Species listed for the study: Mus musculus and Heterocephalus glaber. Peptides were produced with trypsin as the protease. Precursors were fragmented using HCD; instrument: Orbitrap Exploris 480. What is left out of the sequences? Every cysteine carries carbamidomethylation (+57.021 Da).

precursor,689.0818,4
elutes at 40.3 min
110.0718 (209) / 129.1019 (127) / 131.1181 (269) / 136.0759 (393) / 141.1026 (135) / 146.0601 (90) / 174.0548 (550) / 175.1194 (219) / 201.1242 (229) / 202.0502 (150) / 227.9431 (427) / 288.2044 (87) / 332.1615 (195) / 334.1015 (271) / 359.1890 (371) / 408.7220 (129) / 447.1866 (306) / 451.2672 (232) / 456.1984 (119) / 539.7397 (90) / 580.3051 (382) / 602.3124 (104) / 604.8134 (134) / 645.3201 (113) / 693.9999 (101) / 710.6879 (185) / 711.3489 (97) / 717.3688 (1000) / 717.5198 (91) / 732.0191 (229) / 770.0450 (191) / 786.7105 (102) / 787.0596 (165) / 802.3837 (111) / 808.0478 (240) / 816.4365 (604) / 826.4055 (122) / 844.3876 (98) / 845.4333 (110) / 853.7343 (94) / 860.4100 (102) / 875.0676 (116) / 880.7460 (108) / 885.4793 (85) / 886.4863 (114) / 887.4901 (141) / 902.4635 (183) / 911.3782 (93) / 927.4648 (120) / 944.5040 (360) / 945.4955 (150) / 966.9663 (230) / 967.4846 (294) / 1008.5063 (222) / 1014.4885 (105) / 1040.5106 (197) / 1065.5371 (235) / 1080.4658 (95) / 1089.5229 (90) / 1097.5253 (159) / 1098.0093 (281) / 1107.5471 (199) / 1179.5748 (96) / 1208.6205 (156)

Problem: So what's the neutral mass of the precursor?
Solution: 2752.298 Da. Working: subtract the proton mass 1.00728 from the m/z, then multiply by 4.

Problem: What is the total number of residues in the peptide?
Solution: Residues: 21.

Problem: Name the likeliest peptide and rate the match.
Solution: IW[Dioxidation]DLNM[Oxidation]ENRPVETYQVHEYLR - highly likely, 90%

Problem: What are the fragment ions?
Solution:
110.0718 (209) imm. H / 129.1019 (127) unknown / 131.1181 (269) unknown / 136.0759 (393) imm. Y / 141.1026 (135) unknown / 146.0601 (90) unknown / 174.0548 (550) unknown / 175.1194 (219) y1 / 201.1242 (229) unknown / 202.0502 (150) unknown / 227.9431 (427) unknown / 288.2044 (87) y2 / 332.1615 (195) b2 / 334.1015 (271) internal-W[Dioxidation]D / 359.1890 (371) y5++ / 408.7220 (129) y6++ / 447.1866 (306) b3 / 451.2672 (232) y3 / 456.1984 (119) unknown / 539.7397 (90) unknown / 580.3051 (382) y4 / 602.3124 (104) unknown / 604.8134 (134) y9++ / 645.3201 (113) unknown / 693.9999 (101) y16+++ / 710.6879 (185) unknown / 711.3489 (97) unknown / 717.3688 (1000) y5 / 717.5198 (91) unknown / 732.0191 (229) y17+++ / 770.0450 (191) unknown / 786.7105 (102) unknown / 787.0596 (165) unknown / 802.3837 (111) unknown / 808.0478 (240) y19+++ / 816.4365 (604) y6 / 826.4055 (122) unknown / 844.3876 (98) unknown / 845.4333 (110) y13++ / 853.7343 (94) unknown / 860.4100 (102) b20+++ / 875.0676 (116) unknown / 880.7460 (108) y20+++ / 885.4793 (85) unknown / 886.4863 (114) unknown / 887.4901 (141) unknown / 902.4635 (183) y14++ / 911.3782 (93) unknown / 927.4648 (120) y7-NH3 / 944.5040 (360) y7 / 945.4955 (150) unknown / 966.9663 (230) y15++ / 967.4846 (294) unknown / 1008.5063 (222) y16-CH4SO++ / 1014.4885 (105) unknown / 1040.5106 (197) y16++ / 1065.5371 (235) unknown / 1080.4658 (95) unknown / 1089.5229 (90) unknown / 1097.5253 (159) y17++ / 1098.0093 (281) unknown / 1107.5471 (199) y8 / 1179.5748 (96) unknown / 1208.6205 (156) y9